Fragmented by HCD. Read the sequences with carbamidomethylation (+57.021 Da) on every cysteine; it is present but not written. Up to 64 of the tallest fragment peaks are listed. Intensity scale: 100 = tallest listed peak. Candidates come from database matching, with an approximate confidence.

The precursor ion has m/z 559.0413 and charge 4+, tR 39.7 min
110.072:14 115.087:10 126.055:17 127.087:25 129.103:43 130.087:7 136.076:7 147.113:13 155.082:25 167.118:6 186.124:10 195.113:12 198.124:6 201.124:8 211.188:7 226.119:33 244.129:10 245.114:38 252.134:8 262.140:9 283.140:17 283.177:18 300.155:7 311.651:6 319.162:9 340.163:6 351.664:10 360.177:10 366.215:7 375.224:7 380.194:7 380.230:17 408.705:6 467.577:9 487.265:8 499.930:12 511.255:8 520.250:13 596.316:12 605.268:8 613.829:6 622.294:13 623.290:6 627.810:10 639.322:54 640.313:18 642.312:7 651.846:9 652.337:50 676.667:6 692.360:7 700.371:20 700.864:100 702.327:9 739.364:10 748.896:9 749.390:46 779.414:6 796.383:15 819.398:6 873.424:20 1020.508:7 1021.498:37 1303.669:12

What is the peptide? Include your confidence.
GGNKPQGPPPPGKPQGPPPQ(deam)GDK, probability 99%

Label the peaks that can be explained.
int. GP-CO (127.09), y1-H2O (129.10), y1-NH3 (130.09), y1 (147.11), int. GP (155.08), int. PP-CO (167.12), int. GK (186.12), int. PP (195.11), int. PQ-CO (198.12), int. PQ (226.12), y2-H2O (244.13), y2-NH3 (245.11), int. GPP (252.13), y2 (262.14), b6-NH3²⁺ (283.14), int. PGK (283.18), b7-NH3²⁺ (311.65), y3 (319.16), b4-NH3 (340.16), b8-NH3²⁺ (360.18), int. PQGP (380.19), int. PPGK (380.23), b9-NH3²⁺ (408.71), y14³⁺ (467.58), y15³⁺ (499.93), y10²⁺ (511.26), b7-NH3 (622.29), b7 (639.32), y6 (642.31), y13²⁺ (652.34), y14²⁺ (700.86), y7 (739.36), y15²⁺ (749.39), y8 (796.38), y10 (1021.50), y13 (1303.67)

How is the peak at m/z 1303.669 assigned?
Identity of m/z 1303.669: y13 - the last 13 residues (PGKPQGPPPQGDK), charge 1+.

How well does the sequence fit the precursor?
The theoretical m/z is 559.0395, which gives an error of +3.3 ppm.

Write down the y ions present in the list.
y1, y2, y3, y6, y7, y8, y10, y13, y14 and y15.